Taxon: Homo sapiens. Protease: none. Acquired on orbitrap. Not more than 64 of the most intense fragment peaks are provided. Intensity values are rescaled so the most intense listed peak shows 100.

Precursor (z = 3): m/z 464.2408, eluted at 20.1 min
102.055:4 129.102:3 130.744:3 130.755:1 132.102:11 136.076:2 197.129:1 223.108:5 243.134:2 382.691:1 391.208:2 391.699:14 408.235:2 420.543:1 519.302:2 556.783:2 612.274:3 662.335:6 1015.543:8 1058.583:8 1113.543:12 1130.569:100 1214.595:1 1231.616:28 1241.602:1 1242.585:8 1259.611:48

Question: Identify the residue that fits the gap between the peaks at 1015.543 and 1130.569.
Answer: Spacing 115.026 -> aspartate (D), residue mass 115.027.

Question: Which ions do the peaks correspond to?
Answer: 132.102 is y1 +L, 391.208 is b3 +RAY, 519.302 is b4 +K, 1015.543 is b8, 1130.569 is b9 +D, 1259.611 is b10 +E, 243.134 is y2-H2O, 1113.543 is b9-NH3, 556.783 is b9-H2O^2, 1241.602 is b10-H2O, 1242.585 is b10-NH3, 1231.616 is a10, 612.274 is int(PREND), 102.055 is immonium E, 136.076 is immonium Y

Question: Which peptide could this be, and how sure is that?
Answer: {"RAYKPRENDEL": "99%"}